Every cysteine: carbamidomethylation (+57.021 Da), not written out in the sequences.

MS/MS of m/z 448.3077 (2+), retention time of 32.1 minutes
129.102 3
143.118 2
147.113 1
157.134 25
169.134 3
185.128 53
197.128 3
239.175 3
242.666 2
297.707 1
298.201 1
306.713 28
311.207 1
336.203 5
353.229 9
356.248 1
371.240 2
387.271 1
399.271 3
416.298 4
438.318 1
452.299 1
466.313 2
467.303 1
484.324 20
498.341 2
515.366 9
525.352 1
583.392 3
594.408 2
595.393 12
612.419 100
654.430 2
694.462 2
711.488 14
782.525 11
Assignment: LAVPVRLK (near certain, 99%)
Modifications: none
Chemical formula: C42H78N12O9
Monoisotopic mass: 894.6015 Da
Precursor error: -0.7 ppm
Share of listed intensity explained: 86%
Bond coverage: 6 of 7
Neutral mass: 894.601 Da
Peak labels: 147.113 y1, 416.298 y3, 515.366 y4, 612.419 y5, 306.713 y5++, 711.488 y6, 356.248 y6++, 782.525 y7, 185.128 b2, 129.102 y1-H2O, 399.271 y3-NH3, 498.341 y4-NH3, 595.393 y5-NH3, 298.201 y5-NH3++, 694.462 y6-NH3, 157.134 a2, 169.134 internal VP-CO, 197.128 internal VP, 353.229 internal PVR, 452.299 internal VPVR, 466.313 internal PVRL

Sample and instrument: Experimental condition: run type: standard. Precursors were fragmented using HCD. The peptides are synthetic standards.